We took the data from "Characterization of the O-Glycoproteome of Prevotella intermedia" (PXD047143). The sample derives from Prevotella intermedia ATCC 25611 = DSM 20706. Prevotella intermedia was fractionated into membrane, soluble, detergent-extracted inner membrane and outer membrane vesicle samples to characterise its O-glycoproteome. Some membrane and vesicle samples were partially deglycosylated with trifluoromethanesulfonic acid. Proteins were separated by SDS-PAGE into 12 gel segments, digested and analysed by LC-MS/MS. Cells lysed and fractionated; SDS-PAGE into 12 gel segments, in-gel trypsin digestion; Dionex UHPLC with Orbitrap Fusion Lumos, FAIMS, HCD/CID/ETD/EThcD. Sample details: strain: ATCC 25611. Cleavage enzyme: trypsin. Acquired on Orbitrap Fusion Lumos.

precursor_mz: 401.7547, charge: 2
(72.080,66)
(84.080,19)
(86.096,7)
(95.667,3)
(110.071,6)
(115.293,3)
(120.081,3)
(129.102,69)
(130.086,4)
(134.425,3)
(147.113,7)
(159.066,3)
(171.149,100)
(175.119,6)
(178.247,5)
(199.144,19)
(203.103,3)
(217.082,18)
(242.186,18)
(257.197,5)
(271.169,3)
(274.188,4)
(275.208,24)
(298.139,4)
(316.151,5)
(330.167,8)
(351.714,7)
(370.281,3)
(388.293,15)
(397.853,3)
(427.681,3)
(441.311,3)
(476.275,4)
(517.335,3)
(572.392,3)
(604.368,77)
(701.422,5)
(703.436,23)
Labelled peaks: y1+ (147.113) | y2+ (275.208) | y3+ (388.293) | y4+ (517.335) | y5+ (604.368) | y6+ (703.436) | b2+ (199.144) | y1-H2O+ (129.102) | y1-NH3+ (130.086) | y2-H2O+ (257.197) | y3-H2O+ (370.281) | a2+ (171.149) | int. SE (217.082) | int. LK (242.186) | int. VSE-H2O (298.139) | int. VSE (316.151) | int. SEL (330.167) | imm V (72.080) | imm K-NH3 (84.080) | imm L/I (86.096)
Suggested sequence: VVSELKK
Posterior probability: 0.99
Mods: none
Mass error: -1.4 ppm
Share of listed intensity explained: 88%
Bonds covered: 6 of 6
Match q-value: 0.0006
Protein match: DNA topoisomerase 1 (topA, A0A2D3L6X6)
Neutral mass: 801.495 Da
Residues the ladder does not order: none